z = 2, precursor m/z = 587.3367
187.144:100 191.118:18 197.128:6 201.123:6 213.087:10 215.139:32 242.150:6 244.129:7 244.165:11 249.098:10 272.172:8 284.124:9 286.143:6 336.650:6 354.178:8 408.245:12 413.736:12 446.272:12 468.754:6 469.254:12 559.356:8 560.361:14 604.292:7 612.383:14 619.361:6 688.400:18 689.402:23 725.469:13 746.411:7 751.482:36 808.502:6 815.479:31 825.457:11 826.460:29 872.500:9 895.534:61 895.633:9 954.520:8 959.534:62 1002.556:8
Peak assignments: 619.361 [y5], 815.479 [y7 +PV], 408.245 [y7²⁺], 959.534 [y9 +GS], 215.139 [b2 +TI], 751.482 [y7-CH4SO], 895.534 [y9-CH4SO], 197.128 [b2-H2O], 187.144 [a2], 244.165 [a3]
First choice: TIGSPVAM(+15.99)LIR [90%]
Modified residues: oxidation on M8
Error: +0.1 ppm
Matched intensity: 53%
Bonds covered: 3 of 10
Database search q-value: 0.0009
Precursor neutral mass: 1172.659 Da
Order not fixed by the main ion series: T1-I2, G3-S4, P5-V6, A7-R11

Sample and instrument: The specimen is from Chlorobaculum tepidum TLS. Protease used: trypsin. The technique used to fragment the peptides was HCD.